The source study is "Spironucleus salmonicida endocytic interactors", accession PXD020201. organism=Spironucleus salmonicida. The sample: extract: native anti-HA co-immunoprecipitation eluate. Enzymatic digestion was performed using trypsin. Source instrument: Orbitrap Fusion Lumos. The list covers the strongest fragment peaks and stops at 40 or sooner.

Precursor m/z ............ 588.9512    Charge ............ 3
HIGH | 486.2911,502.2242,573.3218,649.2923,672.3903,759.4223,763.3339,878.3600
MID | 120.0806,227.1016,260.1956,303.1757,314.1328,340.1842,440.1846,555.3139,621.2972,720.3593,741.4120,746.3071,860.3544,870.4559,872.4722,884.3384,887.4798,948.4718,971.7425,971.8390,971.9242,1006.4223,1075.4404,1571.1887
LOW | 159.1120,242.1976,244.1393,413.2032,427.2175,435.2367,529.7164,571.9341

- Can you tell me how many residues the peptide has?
  A total of 15 residues.

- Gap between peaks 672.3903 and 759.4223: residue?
  Gap 87.0320: serine (S), residue mass 87.0320.

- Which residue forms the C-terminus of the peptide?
  Lysine [K].

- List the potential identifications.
  SREEFNDQSVSPELK, high, 99%

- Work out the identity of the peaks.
  immonium F at 120.0806, PE internal at 227.1016, b2 at 244.1393, y2 at 260.1956, SPE internal at 314.1328, PEL internal at 340.1842, VSPE internal at 413.2032, SPEL internal at 427.2175, y8-H2O++ at 435.2367, y4 at 486.2911, b4 at 502.2242, y5-H2O at 555.3139, y5 at 573.3218, a5 at 621.2972, b5 at 649.2923, y6 at 672.3903, y7-H2O at 741.4120, b6-NH3 at 746.3071, y7 at 759.4223, b6 at 763.3339, b7-H2O at 860.3544, y8-NH3 at 870.4559, b7 at 878.3600, y8 at 887.4798, b8 at 1006.4223, b9-H2O at 1075.4404

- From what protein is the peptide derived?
  DNA helicase (SS50377_10811, V6LXI7), residues 515 to 529.

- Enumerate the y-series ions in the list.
  y2, y4, y5, y6, y7 and y8.

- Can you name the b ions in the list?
  b2, b4, b5, b6, b7 and b8.